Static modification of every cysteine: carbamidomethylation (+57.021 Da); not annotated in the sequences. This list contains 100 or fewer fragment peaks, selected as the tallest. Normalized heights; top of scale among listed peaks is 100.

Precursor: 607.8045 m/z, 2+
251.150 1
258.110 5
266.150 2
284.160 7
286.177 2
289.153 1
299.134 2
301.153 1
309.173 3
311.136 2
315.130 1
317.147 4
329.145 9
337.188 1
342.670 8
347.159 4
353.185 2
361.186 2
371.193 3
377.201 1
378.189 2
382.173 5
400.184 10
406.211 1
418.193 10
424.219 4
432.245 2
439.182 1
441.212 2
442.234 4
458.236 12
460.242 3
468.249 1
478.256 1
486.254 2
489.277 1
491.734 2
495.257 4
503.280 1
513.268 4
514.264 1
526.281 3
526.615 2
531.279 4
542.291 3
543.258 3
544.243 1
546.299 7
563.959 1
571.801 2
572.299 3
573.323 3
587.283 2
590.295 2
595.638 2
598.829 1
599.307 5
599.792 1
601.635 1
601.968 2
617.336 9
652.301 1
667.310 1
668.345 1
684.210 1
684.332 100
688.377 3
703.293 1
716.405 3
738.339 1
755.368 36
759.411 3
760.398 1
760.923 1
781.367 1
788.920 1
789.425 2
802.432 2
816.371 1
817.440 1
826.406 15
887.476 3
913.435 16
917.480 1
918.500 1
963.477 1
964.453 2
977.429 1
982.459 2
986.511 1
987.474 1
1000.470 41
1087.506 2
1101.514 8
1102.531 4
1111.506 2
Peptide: ITSSAAPEPDAR, probability 99%
Mods: none
Error: +0.5 ppm
Backbone bonds with an ion: 9 of 11
Protein match: Tetratricopeptide repeat protein (MXAN_1423, Q1DCE3)
Location: 462-473
Protein's organism: Myxococcus xanthus
Precursor neutral mass: 1213.594 Da
Assignments:
b3-H2O 284.160
int SSAA 317.147
y6^2 342.670
int TSSA 347.159
y3 361.186
b4-H2O 371.193
y7^2 378.189
a5 432.245
int PEPD 439.182
y4-NH3 441.212
b5-H2O 442.234
y4 458.236
b5 460.242
y10-H2O^2 491.734
a6 503.280
b6-H2O 513.268
b6 531.279
y5 587.283
y6-NH3 667.310
y6 684.332
y7-NH3 738.339
y7 755.368
y8 826.406
y9 913.435
y10-H2O 982.459
y10 1000.470
y11 1101.514
Probable second peptide in the scan: QGEVTQPVETK, 2+, precursor 608.31. Ions: b3 315.130, y3 377.201, y5 573.323, y7 802.432

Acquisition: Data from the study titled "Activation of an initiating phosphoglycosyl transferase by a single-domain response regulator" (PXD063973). Sample organism: Myxococcus xanthus DK 1622. Proteolysis: trypsin. Acquisition: HCD on Orbitrap Exploris 480.